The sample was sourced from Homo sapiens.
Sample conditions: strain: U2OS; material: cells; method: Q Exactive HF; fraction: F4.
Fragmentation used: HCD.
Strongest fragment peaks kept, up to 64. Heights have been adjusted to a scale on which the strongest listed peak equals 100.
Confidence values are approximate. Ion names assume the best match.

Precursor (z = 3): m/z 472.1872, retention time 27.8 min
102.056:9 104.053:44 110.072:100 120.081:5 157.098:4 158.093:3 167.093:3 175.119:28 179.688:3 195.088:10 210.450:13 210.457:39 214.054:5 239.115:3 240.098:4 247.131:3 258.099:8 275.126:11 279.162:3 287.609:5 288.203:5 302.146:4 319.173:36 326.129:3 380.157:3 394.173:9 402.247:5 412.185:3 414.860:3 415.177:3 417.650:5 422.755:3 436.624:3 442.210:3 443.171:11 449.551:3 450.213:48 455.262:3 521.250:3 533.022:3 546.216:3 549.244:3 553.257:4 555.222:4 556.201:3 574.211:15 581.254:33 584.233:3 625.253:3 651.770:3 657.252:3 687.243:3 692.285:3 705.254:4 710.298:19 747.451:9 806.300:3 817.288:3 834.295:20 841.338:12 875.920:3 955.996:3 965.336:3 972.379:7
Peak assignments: immonium E = 102.06 | immonium M = 104.05 | immonium H = 110.07 | y1-NH3 = 158.09 | internal GH-CO = 167.09 | y1 = 175.12 | internal GH = 195.09 | b5++ = 287.61 | y3-NH3 = 302.15 | y3 = 319.17 | internal GHM = 326.13 | a4 = 415.18 | b7++ = 417.65 | b4 = 443.17 | y4 = 450.21 | y9-H2O++ = 546.22 | y9++ = 555.22 | b5-H2O = 556.20 | b5 = 574.21 | y5 = 581.25 | y11-CH4SO++ = 625.25 | y11++ = 657.25 | b6-H2O = 687.24 | y6-H2O = 692.29 | b6 = 705.25 | y6 = 710.30 | a7 = 806.30 | b7 = 834.30 | y7 = 841.34 | b8 = 965.34 | y8 = 972.38
Sequence: TM(+15.99)GHMMEMMGSR
Reliability: very high, 99%
PTMs: oxidation on M2
Elemental formula: C53H91N17O18S5
Theoretical neutral mass: 1413.5332 Da
Precursor error: +4.7 ppm
Intensity explained: 72%
Backbone bonds with an ion: 9 of 11
Taxon: Homo sapiens
Measured neutral mass: 1413.540 Da
Residues whose order the peaks leave open: M2-G3, G10-S11